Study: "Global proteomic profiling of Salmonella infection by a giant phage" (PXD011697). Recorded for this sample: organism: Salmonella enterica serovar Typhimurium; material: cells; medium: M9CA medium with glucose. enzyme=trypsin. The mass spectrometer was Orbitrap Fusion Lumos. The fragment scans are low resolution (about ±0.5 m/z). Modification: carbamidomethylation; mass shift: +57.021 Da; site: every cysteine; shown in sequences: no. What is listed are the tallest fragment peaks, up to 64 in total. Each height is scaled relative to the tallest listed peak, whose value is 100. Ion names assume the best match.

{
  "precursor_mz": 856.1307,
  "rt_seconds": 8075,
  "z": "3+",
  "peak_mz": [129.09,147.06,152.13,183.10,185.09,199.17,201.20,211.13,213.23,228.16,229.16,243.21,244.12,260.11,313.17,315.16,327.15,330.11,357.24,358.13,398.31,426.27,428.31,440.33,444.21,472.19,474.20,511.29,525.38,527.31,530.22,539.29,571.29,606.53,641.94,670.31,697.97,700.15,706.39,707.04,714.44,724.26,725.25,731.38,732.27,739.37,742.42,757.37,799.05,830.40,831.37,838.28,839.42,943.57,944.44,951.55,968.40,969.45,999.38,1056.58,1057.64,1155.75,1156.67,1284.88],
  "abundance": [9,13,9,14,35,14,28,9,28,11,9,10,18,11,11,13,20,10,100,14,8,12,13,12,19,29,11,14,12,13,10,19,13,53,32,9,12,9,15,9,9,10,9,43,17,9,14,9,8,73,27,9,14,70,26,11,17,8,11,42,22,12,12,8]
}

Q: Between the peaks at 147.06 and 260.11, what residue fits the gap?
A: Delta = 113.05; match: leucine or isoleucine (L/I) (residue mass 113.08).

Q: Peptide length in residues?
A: Peptide length = 23 residues.

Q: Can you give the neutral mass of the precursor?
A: A neutral mass of 2565.370 Da follows from (m/z − 1.00728) × 3.

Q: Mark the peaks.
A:
  147.06 y1 +K
  260.11 y2 +L
  357.24 y3 +P
  472.19 y4 +D
  571.29 y5 +V
  731.38 y6 +C
  830.40 y7 +V
  943.57 y8 +I
  1056.58 y9 +L
  1155.75 y10 +V
  213.23 b2 +IV
  327.15 b3 +N
  398.31 b4 +A
  527.31 b5 +E
  742.42 b7 +NT
  968.40 b9 +LL
  606.53 b11(2+) +NE
  641.94 b12(2+) +A
  706.39 b13(2+) +E
  129.09 y1-H2O
  724.26 b7-H2O
  185.09 a2
  358.13 y3 M+1
  732.27 y6 M+1
  831.37 y7 M+1
  944.44 y8 M+1
  969.45 b9 M+1
  1057.64 y9 M+1

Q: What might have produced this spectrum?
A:
* IVNAENTLLNEAEVLIVCVDPLK: firm, 99%

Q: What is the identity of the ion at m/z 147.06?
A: m/z 147.06 is identified as y1, representing the last residue (K), charge 1+.

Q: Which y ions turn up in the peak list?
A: y1, y2, y3, y4, y5, y6, y7, y8, y9 and y10.

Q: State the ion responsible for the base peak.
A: That peak, m/z 357.24, is y3: the last 3 residues (PLK), charge 1+.